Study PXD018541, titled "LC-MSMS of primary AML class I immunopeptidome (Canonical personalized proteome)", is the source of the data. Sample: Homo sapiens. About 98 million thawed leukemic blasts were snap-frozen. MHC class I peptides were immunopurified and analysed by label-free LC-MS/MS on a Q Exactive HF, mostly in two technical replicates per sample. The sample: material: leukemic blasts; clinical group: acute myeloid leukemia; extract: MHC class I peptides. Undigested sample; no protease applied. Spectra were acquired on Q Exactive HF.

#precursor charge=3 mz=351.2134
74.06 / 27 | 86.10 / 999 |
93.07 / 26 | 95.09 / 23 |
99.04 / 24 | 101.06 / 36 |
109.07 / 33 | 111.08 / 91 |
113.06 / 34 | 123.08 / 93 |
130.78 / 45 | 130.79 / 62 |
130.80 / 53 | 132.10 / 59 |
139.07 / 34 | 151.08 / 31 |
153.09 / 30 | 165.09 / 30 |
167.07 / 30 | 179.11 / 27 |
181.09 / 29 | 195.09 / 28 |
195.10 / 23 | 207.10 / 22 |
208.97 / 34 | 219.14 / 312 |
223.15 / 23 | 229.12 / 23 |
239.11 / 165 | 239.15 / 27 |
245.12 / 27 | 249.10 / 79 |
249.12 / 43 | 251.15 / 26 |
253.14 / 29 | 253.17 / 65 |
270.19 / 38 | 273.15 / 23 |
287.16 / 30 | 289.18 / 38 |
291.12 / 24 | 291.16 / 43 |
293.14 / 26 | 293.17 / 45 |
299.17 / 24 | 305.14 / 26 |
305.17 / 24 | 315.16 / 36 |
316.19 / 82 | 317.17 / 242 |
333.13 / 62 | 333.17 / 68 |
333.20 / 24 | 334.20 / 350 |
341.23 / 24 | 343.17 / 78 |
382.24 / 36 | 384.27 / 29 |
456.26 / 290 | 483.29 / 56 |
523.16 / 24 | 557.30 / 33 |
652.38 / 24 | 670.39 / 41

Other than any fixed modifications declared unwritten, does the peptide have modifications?
The answer is no.

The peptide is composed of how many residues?
Length: 9 residues.

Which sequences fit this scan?
IRADLTHLL (prob. 0.99)

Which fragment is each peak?
86.10 → imm L/I
456.26 → b4
343.17 → int. RAD
253.17 → b2-NH3
132.10 → y1
483.29 → y4
670.39 → b6
270.19 → b2
382.24 → y3
74.06 → imm T
652.38 → b6-H2O
341.23 → b3

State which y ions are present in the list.
y1, y3 and y4.

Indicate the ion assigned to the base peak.
m/z 86.10: imm L/I, the immonium ion of leucine or isoleucine.